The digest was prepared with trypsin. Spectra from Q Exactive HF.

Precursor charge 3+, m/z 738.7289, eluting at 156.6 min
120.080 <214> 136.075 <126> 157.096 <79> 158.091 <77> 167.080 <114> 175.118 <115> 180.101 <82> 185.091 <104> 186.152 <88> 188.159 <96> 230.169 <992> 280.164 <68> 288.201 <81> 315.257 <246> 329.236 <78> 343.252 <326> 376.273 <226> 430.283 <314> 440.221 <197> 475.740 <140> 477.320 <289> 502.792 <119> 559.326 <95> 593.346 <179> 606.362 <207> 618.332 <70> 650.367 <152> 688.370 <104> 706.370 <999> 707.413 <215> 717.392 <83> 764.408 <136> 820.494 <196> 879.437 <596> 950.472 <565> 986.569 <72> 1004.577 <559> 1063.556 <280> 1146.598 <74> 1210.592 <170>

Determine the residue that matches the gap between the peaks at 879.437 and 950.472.
The distance between the peaks is 71.035, which fits the residue mass of alanine (A), 71.037.

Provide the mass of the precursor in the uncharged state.
2213.165 Da, where the mass equals 3 times (m/z − 1.00728).

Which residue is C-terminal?
Residue: lysine (K).

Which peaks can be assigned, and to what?
immonium Y at 136.075, PS-CO internal at 157.096, PS-H2O internal at 167.080, PS internal at 185.091, tag ion at 230.169, a1 at 315.257, b1 at 343.252, y1 at 376.273, b2 at 430.283, y2 at 477.320, y7^2 at 502.792, b3 at 593.346, y3 at 606.362, b4 at 650.367, y4 at 707.413, parent-CH4SO^3 at 717.392, b5 at 764.408, y5 at 820.494, b6 at 879.437, b7 at 950.472, y7-H2O at 986.569, y7 at 1004.577, b8 at 1063.556, b9-CH4SO at 1146.598, b9 at 1210.592

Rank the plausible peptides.
[TMT6plex]-ISYGNDALM[Oxidation]PSLTETK[TMT6plex] - 99%

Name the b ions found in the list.
b1, b2, b3, b4, b5, b6, b7, b8 and b9.

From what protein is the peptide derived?
Amyloid-beta precursor protein (App, P12023, Mus musculus), residues 586 to 601; it is shared, with other genes numbering 1.